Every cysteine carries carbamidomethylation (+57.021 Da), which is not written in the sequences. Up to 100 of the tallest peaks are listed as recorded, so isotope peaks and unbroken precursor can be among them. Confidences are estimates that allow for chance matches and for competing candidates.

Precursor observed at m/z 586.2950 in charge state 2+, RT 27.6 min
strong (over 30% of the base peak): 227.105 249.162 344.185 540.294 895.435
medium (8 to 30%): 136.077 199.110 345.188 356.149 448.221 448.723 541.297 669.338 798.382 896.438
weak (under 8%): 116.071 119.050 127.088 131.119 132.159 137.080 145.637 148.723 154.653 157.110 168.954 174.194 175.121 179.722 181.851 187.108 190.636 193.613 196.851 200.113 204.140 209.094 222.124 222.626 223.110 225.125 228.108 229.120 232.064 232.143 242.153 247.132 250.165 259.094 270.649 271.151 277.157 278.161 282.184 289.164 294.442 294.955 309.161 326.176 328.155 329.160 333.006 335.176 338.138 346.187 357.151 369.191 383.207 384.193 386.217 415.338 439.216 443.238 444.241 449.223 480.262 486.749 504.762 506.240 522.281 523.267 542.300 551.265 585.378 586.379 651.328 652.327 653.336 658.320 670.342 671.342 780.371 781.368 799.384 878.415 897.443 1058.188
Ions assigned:
m/z 540.294: y6+
m/z 227.105: internal PE
m/z 895.435: y9+
m/z 249.162: a2+
m/z 356.149: internal PEE
m/z 448.221: y9++
m/z 136.077: Y immonium
m/z 199.110: internal PE-CO
m/z 669.338: y7+
m/z 541.297: y6+ isotope
m/z 896.438: y9+ isotope
m/z 448.723: y9++ isotope
m/z 798.382: y8+
m/z 670.342: y7+ isotope
m/z 228.108: internal PE isotope
m/z 443.238: y5+
m/z 651.328: y7-H2O+
m/z 357.151: internal PEE isotope
m/z 386.217: y4+
m/z 799.384: y8+ isotope
m/z 439.216: y9-H2O++
m/z 250.165: a2+ isotope
m/z 780.371: y8-H2O+
m/z 277.157: b2+
m/z 289.164: y3+
m/z 270.649: y6++
m/z 652.327: y7-H2O+ isotope
m/z 449.223: y9++ 2nd isotope
m/z 897.443: y9+ 2nd isotope
m/z 542.300: y6+ 2nd isotope
m/z 523.267: y6-NH3+
m/z 444.241: y5+ isotope
m/z 175.121: y1+
m/z 222.124: y5++
m/z 259.094: internal EE
m/z 338.138: internal PEE-H2O
m/z 200.113: internal PE-CO isotope
m/z 137.080: Y immonium isotope
m/z 209.094: internal PE-H2O
m/z 781.368: y8-H2O+ isotope
m/z 504.762: y10++
m/z 878.415: y9-NH3+
m/z 671.342: y7+ 2nd isotope
m/z 369.191: y4-NH3+
m/z 309.161: internal PGPG
m/z 271.151: y3-H2O+
m/z 653.336: y7-H2O+ 2nd isotope
m/z 232.143: y2+
m/z 335.176: y7++
m/z 222.626: y5++ isotope
m/z 278.161: b2+ isotope
m/z 157.110: y1-H2O+
ID: YLPEEPGPGGR, very high
Formula: C52H78N14O17; Calculated monoisotopic mass: 1170.5669 Da; Precursor mass error: +7.3 ppm; Intensity explained: 85%; Protein: Autophagy-related protein 9B (ATG9B, Q674R7); Location: 599-609; Organism: Homo sapiens

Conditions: Species of origin: Homo sapiens. Ions fragmented via HCD.